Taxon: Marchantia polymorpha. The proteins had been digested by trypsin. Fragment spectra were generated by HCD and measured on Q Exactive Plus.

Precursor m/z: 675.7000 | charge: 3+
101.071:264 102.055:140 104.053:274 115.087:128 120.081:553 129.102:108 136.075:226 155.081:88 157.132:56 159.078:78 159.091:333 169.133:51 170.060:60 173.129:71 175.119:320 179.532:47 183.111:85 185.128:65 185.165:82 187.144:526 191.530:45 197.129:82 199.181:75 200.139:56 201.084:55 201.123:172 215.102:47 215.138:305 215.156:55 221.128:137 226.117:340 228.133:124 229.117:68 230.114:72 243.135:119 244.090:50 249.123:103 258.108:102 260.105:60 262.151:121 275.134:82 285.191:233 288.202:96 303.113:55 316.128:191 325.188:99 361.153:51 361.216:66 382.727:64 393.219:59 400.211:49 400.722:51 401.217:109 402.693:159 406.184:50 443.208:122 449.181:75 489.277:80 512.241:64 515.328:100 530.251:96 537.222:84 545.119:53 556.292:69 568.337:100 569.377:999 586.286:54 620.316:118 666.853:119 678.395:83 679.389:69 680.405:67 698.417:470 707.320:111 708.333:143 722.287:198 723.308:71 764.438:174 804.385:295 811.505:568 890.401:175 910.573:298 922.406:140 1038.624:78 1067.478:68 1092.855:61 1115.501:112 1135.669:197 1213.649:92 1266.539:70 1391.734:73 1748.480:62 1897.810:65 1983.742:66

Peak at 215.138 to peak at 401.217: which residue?
gap=186.079; residue=tryptophan (W); residue mass=186.079

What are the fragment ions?
y_1 at 175.119; y_2 at 288.202; y_5 at 569.377; y_5++ at 285.191; y_6 at 698.417; y_7 at 811.505; y_8 at 910.573; y_9 at 1038.624; y_10 at 1135.669; y_10++ at 568.337; b_2 at 215.138; b_3 at 401.217; b_4 at 530.251; b_7 at 890.401; b_9 at 1115.501; y_6-H2O at 680.405; b_2-H2O at 197.129; b_4-H2O at 512.241; a_2 at 187.144; internal AL-CO at 157.132; internal AL at 185.128; internal QV-CO at 200.139; internal PQ at 226.117; internal QV at 228.133; internal QT at 230.114; internal IE at 243.135; internal MQ at 260.105; internal WE at 316.128; internal PQV at 325.188; internal MQT at 361.153; immonium Q at 101.071; immonium E at 102.055; immonium M at 104.053; immonium W at 159.091

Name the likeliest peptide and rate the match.
TLWEMQTPQVIEPALLR, probability 99%

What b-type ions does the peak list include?
b2, b3, b4, b7 and b9.